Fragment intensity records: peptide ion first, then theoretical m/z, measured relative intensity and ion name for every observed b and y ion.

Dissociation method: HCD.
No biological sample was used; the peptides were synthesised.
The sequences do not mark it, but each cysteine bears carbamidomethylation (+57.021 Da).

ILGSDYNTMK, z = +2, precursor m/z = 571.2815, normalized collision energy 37
147.113=17% <y1>
227.175=26% <b2>
278.153=22% <y2>
284.197=3% <b3>
379.201=35% <y3>
493.244=28% <y4>
656.307=38% <y5>
771.334=11% <y6>
858.366=14% <y7>
915.388=100% <y8>
1028.472=27% <y9>

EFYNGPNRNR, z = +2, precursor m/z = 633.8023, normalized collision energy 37
175.119=100% <y1>
277.118=79% <b2>
289.162=41% <y2>
328.683=12% <y5++>
357.194=38% <y6++>
414.215=19% <y7++>
495.747=36% <y8++>
569.281=63% <y9++>
713.380=16% <y6>
827.423=13% <y7>
978.443=13% <b8>
1092.486=27% <b9>

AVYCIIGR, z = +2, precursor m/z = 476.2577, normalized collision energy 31
171.113=18% <b2>
175.119=5% <y1>
232.140=11% <y2>
309.673=3% <y5++>
334.176=3% <b3>
345.224=23% <y3>
391.205=8% <y6++>
458.309=47% <y4>
494.207=1% <b4>
607.291=1% <b5>
618.339=64% <y5>
781.403=100% <y6>
880.471=2% <y7>

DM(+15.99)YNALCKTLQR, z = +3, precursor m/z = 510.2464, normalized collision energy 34
175.119=63% <y1>
259.158=4% <y4++>
263.070=45% <b2>
303.178=20% <y2>
403.221=33% <y6++>
416.262=34% <y3>
426.133=2% <b3>
459.763=23% <y7++>
495.282=46% <y8++>
517.309=73% <y4>
540.176=2% <b4>
552.303=55% <y9++>
611.213=7% <b5>
633.835=100% <y10++>
645.404=29% <y5>
805.435=38% <y6>
918.519=11% <y7>
989.556=8% <y8>

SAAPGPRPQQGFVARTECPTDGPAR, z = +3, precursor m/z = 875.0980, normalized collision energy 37
159.076=15% <b2>
175.119=21% <y1>
230.114=6% <b3>
343.209=4% <y3>
400.230=100% <y4>
713.358=11% <y7>
817.391=3% <y15++>
862.453=7% <b9>
873.388=9% <y8>
993.976=10% <y18++>
1047.533=5% <b11>
1103.479=7% <y10>
1112.532=53% <b21++>
1141.043=9% <b22++>
1189.569=7% <b23++>
1194.601=5% <b12>

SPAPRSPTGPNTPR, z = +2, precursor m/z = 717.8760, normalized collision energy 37
175.119=41% <y1>
185.092=100% <b2>
256.129=57% <b3>
272.172=48% <y2>
509.283=39% <b5>
582.294=26% <b12++>
625.834=31% <y12++>
839.437=50% <y8>
926.469=84% <y9>
1062.533=33% <b11>
1163.580=64% <b12>